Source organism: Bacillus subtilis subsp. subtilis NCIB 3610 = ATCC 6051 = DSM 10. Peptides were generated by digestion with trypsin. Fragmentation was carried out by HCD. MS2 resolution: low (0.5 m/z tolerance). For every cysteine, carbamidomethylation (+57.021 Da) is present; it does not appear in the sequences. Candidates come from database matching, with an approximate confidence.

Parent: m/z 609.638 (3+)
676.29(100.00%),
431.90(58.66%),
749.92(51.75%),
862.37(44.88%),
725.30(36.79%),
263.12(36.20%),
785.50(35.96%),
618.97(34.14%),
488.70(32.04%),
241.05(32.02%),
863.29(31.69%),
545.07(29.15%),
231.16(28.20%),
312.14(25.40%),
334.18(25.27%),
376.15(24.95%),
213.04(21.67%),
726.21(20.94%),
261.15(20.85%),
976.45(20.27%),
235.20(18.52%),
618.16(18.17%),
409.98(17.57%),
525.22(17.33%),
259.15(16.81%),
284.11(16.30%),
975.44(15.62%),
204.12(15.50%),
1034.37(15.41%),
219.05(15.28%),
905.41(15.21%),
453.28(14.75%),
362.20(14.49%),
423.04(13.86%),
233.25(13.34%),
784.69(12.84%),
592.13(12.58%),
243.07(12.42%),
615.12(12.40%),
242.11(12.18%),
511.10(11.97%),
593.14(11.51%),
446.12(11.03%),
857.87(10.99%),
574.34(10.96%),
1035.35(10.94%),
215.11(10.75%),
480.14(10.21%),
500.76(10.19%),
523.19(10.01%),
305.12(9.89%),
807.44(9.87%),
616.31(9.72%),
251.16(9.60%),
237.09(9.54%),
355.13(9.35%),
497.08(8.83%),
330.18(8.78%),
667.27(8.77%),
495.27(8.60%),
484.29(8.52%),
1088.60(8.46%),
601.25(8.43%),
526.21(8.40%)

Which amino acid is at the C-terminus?
K, that is, lysine.

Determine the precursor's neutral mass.
1825.892 Da, obtained as 3 × (m/z − 1.00728).

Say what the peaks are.
204.12: y2; 241.05: b2-H2O; 259.15: b2; 263.12: y5 2+; 305.12: y3; 312.14: b3-H2O; 330.18: b3; 362.20: y4; 431.90: y8 2+; 488.70: y9 2+; 525.22: y5; 545.07: y10 2+; 592.13: b5; 618.16: y11 2+; 676.29: y12 2+; 725.30: y7; 726.21: y7 M+1; 862.37: y8; 863.29: y8 M+1; 975.44: y9; 1088.60: y10

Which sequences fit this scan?
EEAFDFLIHSLYGTGK
Conf.: high
Alternative assignments: none close

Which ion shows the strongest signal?
m/z 676.29 is identified as y12 2+, representing the last 12 residues (DFLIHSLYGTGK), charge 2+.